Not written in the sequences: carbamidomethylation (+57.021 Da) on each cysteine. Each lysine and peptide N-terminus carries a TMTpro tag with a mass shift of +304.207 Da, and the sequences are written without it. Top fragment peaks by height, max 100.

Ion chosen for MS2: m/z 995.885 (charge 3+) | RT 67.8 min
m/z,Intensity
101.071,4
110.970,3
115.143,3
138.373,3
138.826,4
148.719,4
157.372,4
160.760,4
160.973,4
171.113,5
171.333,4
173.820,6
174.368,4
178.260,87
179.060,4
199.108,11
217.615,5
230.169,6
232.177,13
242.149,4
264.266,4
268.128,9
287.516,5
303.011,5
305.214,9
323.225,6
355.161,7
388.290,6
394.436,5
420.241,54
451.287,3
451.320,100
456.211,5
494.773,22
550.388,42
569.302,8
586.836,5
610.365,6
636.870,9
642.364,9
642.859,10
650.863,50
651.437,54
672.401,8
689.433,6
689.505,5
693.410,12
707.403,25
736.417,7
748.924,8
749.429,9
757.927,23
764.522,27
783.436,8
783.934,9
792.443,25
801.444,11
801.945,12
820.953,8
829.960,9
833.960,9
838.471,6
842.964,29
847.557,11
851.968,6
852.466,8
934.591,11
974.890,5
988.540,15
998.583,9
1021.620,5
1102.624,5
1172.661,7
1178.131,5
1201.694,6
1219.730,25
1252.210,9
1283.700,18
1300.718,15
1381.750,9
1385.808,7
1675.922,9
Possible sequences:
  DIRPSDIAQITSTPTSSM[Oxidation]LTVK [99%]
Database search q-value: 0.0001; From protein: Titin (Ttn, A2ASS6); Neutral mass: 2984.633 Da; Stretches of unproven order: I2-R3, P4-D6, I7-A8, P14-S16, S17-M18
Peak labels: Imm-Q 101.071, TP-CO internal 171.113, TP internal 199.108, QI internal 242.149, intact tag 305.214, b1 420.241, y1 451.320, b6²⁺ 494.773, y2 550.388, b8²⁺ 586.836, y9-CH4SO²⁺ 610.365, y9²⁺ 642.364, b9²⁺ 650.863, y3 651.437, b3-NH3 672.401, b3 689.433, b10²⁺ 707.403, b11-H2O²⁺ 748.924, b11-H2O²⁺ iso1 749.429, b11²⁺ 757.927, y4 764.522, b12-H2O²⁺ 792.443, b12²⁺ 801.444, b12²⁺ iso1 801.945, b13-H2O²⁺ 842.964, y5-CH4SO 847.557, b13²⁺ 851.968, b13²⁺ iso1 852.466, y6-CH4SO 934.591, b6 988.540, y6 998.583, y7-CH4SO 1021.620, b8 1172.661, y9-CH4SO 1219.730, b9 1300.718

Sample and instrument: Organism of origin: Mus musculus. Recorded for this sample: material: heart. Protein digestion was performed with trypsin. Fragmentation by HCD; spectra measured on Orbitrap Fusion Lumos.